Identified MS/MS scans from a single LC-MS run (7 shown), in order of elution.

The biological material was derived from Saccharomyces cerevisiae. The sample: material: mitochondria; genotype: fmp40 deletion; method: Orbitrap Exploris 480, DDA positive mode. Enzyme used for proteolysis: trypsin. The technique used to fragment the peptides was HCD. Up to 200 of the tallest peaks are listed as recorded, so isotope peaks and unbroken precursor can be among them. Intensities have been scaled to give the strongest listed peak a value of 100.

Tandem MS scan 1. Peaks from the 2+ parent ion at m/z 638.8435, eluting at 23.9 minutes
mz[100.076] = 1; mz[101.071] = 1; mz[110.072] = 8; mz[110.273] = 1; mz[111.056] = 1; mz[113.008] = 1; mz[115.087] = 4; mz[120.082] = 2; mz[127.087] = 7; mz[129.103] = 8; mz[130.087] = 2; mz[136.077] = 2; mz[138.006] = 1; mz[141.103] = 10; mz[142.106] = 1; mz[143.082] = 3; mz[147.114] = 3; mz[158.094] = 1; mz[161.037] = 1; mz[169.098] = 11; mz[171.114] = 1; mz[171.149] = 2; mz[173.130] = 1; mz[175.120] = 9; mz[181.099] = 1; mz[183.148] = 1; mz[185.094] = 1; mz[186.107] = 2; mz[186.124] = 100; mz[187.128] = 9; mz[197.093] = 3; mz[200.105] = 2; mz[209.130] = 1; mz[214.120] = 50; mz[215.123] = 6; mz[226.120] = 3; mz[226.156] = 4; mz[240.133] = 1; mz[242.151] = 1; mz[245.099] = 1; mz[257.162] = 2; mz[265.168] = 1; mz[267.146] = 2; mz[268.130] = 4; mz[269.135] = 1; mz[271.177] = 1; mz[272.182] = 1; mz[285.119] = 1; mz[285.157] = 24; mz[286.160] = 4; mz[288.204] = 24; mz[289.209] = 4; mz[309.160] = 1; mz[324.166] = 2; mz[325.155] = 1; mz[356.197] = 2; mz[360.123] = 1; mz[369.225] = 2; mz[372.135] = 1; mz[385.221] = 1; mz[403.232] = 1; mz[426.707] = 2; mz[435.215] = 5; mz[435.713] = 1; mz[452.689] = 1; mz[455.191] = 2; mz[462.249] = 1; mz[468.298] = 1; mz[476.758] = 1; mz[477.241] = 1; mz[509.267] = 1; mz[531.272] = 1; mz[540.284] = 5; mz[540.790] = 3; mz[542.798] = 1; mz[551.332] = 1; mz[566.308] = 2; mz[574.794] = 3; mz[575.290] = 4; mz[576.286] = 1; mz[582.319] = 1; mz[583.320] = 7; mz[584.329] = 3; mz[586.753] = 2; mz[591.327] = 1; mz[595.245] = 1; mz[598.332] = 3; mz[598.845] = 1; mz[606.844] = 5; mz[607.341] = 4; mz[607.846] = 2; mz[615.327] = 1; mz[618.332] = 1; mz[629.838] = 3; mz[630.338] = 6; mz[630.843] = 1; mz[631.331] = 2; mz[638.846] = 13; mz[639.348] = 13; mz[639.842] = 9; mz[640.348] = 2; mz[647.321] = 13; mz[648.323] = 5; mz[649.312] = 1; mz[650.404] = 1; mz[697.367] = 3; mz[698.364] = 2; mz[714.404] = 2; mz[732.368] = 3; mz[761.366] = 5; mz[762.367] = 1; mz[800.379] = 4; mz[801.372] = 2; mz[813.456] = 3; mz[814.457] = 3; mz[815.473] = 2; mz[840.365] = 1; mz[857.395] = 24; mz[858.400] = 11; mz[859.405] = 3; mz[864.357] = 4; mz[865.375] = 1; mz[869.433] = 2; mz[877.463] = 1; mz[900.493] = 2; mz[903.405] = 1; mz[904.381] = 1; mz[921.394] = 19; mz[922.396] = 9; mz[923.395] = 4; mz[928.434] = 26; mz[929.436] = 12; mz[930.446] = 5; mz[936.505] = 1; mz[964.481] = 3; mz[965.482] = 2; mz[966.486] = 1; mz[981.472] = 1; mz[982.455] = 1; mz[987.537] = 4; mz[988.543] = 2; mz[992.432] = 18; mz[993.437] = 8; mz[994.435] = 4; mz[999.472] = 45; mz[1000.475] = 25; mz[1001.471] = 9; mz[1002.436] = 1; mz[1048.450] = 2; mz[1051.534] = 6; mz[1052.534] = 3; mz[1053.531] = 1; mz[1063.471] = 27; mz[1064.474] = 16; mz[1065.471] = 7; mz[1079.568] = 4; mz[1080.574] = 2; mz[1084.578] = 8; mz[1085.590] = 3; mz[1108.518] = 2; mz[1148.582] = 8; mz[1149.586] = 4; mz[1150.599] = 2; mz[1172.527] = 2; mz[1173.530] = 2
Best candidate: KPSSYVM[Oxidation]VPRP [90%]
Theoretical neutral mass: 1275.6645 Da | Cleavages seen: 8 of 10
Marked peaks:
- 136.077: imm Y
- 209.130: b2-NH3
- 226.156: b2
- 369.225: y3
- 468.298: y4
- 542.798: y10-CH4SO++
- 551.332: y5-CH4SO
- 574.794: y10++
- 575.290: y10++ 13C
- 606.844: prec-CH4SO++
- 607.341: prec-CH4SO++ 13C
- 607.846: prec-CH4SO++ 13C2
- 615.327: y5
- 629.838: prec-H2O++
- 630.338: prec-NH3++
- 630.843: prec-NH3++ 13C
- 638.846: prec++
- 639.348: prec++ 13C
- 650.404: y6-CH4SO
- 697.367: y6-NH3
- 714.404: y6
- 877.463: y7
- 900.493: y8-CH4SO
- 964.481: y8
- 965.482: y8 13C
- 966.486: y8 13C2
- 1051.534: y9
- 1052.534: y9 13C
- 1053.531: y9 13C2
- 1084.578: y10-CH4SO
- 1085.590: y10-CH4SO 13C
- 1148.582: y10
- 1149.586: y10 13C
- 1150.599: y10 13C2

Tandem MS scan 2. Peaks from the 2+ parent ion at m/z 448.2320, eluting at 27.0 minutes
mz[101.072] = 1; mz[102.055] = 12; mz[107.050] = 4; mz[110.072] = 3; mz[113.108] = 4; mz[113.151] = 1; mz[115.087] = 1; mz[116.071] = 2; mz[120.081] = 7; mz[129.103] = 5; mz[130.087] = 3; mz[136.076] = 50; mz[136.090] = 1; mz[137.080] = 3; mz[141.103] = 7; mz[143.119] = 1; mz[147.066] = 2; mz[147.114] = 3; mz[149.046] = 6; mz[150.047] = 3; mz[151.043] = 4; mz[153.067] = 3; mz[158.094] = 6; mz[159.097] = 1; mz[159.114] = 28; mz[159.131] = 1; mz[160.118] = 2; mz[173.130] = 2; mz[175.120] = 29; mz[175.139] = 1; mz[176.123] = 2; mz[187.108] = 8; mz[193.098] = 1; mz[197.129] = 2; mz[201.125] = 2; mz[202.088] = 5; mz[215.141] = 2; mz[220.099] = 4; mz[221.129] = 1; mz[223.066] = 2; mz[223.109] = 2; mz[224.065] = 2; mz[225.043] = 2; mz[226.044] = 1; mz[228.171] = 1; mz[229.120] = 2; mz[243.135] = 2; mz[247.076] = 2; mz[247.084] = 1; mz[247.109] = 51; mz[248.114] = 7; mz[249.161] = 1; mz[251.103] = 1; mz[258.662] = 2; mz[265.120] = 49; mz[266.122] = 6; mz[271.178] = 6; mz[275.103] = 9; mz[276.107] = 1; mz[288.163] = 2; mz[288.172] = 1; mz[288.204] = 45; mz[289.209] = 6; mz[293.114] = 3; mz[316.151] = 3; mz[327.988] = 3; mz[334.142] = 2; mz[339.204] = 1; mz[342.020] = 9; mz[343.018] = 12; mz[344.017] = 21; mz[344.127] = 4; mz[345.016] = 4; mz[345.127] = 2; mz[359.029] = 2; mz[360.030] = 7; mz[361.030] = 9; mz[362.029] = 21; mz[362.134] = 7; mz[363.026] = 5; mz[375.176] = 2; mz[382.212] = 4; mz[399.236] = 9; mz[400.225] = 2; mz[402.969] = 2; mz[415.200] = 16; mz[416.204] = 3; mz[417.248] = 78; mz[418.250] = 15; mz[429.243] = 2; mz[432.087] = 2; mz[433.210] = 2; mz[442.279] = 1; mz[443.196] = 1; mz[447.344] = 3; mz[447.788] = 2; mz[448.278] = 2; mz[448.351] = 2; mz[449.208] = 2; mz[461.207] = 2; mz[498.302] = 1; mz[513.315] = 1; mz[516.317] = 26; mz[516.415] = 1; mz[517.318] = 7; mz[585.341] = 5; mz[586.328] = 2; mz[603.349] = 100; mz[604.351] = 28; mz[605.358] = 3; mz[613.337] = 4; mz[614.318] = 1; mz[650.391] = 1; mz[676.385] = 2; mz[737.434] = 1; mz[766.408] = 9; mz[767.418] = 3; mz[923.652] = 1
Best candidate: EYSVELR [99%]
Theoretical neutral mass: 894.4447 Da | Cleavages seen: 6 of 6
Marked peaks:
- 102.055: a1
- 136.076: imm Y
- 137.080: imm Y 13C
- 158.094: y1-NH3
- 159.097: y1-NH3 13C
- 159.114: int(SV-CO)
- 160.118: int(SV-CO) 13C
- 175.120: y1
- 176.123: y1 13C
- 187.108: int(SV)
- 201.125: int(VE-CO)
- 215.141: int(EL-CO)
- 223.109: int(YS-CO)
- 229.120: int(VE)
- 243.135: int(EL)
- 251.103: int(YS)
- 258.662: y4++
- 265.120: a2
- 266.122: a2 13C
- 271.178: y2-NH3
- 275.103: b2-H2O
- 276.107: b2-H2O 13C
- 288.204: y2
- 289.209: y2 13C
- 293.114: b2
- 316.151: int(SVE)
- 362.134: b3-H2O
- 399.236: y3-H2O
- 400.225: y3-NH3
- 417.248: y3
- 418.250: y3 13C
- 461.207: b4-H2O
- 498.302: y4-H2O
- 516.317: y4
- 517.318: y4 13C
- 585.341: y5-H2O
- 586.328: y5-NH3
- 603.349: y5
- 604.351: y5 13C
- 605.358: y5 13C2
- 766.408: y6
- 767.418: y6 13C

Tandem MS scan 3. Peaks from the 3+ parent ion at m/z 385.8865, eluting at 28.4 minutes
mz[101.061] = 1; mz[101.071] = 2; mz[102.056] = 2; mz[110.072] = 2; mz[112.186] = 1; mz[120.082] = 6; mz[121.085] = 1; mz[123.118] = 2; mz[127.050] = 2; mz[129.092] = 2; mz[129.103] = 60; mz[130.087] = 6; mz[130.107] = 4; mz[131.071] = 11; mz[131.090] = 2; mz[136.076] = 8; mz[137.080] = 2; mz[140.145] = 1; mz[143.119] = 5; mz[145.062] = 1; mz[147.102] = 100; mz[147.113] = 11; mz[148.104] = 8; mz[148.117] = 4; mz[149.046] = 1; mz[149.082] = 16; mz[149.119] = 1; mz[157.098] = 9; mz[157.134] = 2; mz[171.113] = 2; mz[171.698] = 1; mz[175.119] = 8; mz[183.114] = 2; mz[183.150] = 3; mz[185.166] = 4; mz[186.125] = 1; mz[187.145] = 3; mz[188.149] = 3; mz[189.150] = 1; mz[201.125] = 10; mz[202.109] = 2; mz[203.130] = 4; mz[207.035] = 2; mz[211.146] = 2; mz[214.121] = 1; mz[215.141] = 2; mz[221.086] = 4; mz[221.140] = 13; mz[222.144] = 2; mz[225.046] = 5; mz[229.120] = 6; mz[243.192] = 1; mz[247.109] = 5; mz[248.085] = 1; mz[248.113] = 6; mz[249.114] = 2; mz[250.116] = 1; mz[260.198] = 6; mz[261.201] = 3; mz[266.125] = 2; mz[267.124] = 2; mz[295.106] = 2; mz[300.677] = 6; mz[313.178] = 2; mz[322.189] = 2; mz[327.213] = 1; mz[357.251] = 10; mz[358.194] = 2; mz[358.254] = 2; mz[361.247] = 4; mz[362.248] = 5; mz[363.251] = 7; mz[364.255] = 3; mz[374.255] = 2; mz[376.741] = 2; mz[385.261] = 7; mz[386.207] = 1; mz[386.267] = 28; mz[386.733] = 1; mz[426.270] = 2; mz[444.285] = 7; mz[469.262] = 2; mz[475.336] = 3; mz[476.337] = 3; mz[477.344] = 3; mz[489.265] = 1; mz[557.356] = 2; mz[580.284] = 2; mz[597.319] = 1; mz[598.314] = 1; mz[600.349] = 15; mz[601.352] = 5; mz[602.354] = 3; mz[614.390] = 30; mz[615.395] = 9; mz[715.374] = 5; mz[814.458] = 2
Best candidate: LDLVDPEKAR [90%]
Theoretical neutral mass: 1154.6295 Da | Cleavages seen: 6 of 9
Marked peaks:
- 102.056: imm E
- 175.119: y1
- 201.125: a2
- 229.120: b2
- 300.677: y5++
- 358.194: y6++
- 374.255: y3
- 600.349: y5
- 601.352: y5 13C
- 602.354: y5 13C2
- 715.374: y6
- 814.458: y7

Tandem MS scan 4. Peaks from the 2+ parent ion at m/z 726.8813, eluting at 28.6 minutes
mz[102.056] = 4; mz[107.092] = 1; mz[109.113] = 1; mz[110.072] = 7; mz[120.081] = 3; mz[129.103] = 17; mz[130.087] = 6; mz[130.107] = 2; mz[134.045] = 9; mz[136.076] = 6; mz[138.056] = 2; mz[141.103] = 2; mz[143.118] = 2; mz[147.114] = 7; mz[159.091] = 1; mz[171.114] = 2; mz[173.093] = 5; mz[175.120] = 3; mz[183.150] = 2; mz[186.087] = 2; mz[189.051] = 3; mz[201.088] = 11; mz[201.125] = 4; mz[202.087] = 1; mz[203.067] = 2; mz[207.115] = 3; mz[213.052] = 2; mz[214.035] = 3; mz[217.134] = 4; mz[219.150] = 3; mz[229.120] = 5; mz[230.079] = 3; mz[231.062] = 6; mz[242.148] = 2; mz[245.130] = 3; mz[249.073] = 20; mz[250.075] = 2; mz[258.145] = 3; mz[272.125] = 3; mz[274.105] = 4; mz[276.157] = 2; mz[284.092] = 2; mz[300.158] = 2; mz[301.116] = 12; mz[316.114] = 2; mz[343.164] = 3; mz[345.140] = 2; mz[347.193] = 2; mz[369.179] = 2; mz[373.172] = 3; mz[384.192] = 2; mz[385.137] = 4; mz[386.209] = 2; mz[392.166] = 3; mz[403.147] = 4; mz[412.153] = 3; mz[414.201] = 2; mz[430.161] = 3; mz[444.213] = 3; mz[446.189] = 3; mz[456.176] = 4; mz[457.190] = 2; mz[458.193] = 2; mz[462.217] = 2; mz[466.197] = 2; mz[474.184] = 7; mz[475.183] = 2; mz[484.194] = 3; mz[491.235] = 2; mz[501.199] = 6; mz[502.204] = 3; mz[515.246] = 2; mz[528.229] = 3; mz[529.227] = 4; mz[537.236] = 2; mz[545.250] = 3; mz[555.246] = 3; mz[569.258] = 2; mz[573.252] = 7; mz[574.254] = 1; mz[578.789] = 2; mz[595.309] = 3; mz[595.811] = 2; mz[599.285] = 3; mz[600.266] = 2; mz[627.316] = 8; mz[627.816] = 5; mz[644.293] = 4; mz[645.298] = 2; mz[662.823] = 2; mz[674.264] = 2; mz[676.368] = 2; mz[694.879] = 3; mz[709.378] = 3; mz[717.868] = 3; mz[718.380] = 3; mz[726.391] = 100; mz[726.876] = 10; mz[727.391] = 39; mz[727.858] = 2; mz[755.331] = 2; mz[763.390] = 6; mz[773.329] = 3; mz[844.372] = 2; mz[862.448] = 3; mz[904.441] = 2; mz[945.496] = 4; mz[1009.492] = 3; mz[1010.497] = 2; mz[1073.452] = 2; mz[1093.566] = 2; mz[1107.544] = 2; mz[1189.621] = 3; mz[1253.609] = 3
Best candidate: KAPFM[Oxidation]VSTIDAEK [90%]
Theoretical neutral mass: 1451.7330 Da | Cleavages seen: 11 of 12
Marked peaks:
- 102.056: imm E
- 120.081: imm F
- 129.103: y1-H2O
- 130.087: y1-NH3
- 130.107: y1-H2O 13C
- 147.114: y1
- 258.145: y2-H2O
- 276.157: y2
- 347.193: y3
- 444.213: y4-H2O
- 462.217: y4
- 578.789: y10++
- 595.309: y11-CH4SO++
- 595.811: y11-CH4SO++ 13C
- 627.316: y11++
- 627.816: y11++ 13C
- 662.823: y12++
- 676.368: y6
- 694.879: prec-CH4SO++
- 717.868: prec-H2O++
- 726.876: prec++
- 763.390: y7
- 862.448: y8
- 945.496: y9-CH4SO
- 1009.492: y9
- 1010.497: y9 13C
- 1189.621: y11-CH4SO
- 1253.609: y11

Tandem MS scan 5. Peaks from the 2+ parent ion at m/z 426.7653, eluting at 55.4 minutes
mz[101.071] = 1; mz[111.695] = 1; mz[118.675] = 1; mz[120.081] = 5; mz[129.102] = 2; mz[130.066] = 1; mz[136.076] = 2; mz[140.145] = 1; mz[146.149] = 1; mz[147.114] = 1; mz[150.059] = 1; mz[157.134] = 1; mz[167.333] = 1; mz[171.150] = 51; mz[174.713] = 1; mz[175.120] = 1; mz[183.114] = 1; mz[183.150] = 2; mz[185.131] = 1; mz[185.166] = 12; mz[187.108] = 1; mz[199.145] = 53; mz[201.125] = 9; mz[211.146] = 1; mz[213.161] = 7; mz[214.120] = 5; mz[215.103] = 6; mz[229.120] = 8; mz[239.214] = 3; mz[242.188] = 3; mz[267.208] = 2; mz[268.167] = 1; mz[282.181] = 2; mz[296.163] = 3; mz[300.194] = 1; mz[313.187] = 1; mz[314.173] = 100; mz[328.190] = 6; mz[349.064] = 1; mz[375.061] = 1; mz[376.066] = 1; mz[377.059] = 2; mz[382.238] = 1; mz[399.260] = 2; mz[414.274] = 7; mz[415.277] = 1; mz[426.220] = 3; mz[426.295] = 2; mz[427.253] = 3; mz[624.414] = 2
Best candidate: [Acetyl]-SVPIPGIK [90%]
Theoretical neutral mass: 851.5117 Da | Cleavages seen: 3 of 7
Marked peaks:
- 129.102: y1-H2O
- 147.114: y1
- 201.125: a2
- 229.120: b2
- 242.188: y2-H2O
- 300.194: y3-NH3
- 414.274: y4
- 415.277: y4 13C
- 624.414: y6

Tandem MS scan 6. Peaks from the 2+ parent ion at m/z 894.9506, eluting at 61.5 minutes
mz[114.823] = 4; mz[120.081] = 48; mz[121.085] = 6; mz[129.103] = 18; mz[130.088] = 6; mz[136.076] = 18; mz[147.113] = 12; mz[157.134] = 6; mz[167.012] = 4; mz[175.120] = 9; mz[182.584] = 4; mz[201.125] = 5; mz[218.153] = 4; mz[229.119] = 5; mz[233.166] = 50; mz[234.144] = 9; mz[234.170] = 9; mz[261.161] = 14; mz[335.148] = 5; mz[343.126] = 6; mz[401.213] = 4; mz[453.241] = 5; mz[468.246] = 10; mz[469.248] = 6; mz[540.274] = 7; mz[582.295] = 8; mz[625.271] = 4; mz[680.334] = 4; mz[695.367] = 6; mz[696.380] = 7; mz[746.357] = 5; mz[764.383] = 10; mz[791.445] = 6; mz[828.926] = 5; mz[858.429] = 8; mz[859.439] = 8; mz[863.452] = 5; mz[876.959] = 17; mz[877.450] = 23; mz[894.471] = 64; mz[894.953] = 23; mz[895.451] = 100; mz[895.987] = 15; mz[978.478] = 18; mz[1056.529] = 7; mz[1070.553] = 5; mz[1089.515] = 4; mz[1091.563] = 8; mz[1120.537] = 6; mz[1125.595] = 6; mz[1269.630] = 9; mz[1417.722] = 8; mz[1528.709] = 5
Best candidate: [Gln->pyro-Glu]-QLIDSGTIDVNDTSSLK [90%]
Theoretical neutral mass: 1787.8789 Da | Cleavages seen: 7 of 16
Marked peaks:
- 129.103: y1-H2O
- 130.088: y1-NH3
- 147.113: y1
- 453.241: b4
- 540.274: b5
- 680.334: b7-H2O
- 764.383: y7
- 863.452: y8
- 894.953: prec++
- 978.478: y9
- 1091.563: y10

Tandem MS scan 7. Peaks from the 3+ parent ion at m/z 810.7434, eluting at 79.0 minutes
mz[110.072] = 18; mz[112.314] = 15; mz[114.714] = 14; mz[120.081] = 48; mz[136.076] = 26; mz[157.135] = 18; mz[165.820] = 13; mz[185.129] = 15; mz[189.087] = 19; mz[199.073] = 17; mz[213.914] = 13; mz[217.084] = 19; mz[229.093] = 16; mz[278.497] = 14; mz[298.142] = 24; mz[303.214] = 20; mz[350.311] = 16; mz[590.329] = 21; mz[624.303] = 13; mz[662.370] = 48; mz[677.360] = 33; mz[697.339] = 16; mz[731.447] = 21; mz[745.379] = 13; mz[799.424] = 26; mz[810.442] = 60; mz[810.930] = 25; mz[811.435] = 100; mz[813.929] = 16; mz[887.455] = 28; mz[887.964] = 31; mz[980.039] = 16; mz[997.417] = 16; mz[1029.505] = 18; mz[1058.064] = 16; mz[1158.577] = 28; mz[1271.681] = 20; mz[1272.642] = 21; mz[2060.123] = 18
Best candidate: DTVNNIFQNLLETEHPFDRK [90%]
Theoretical neutral mass: 2429.1975 Da | Cleavages seen: 8 of 19
Marked peaks:
- 110.072: imm H
- 120.081: imm F
- 189.087: a2
- 199.073: b2-H2O
- 217.084: b2
- 229.093: int(NN)
- 298.142: b3-H2O
- 303.214: y2
- 662.370: y5
- 799.424: y6
- 813.929: y13++
- 887.455: y14++
- 1029.505: y8
- 1158.577: y9
- 1272.642: b11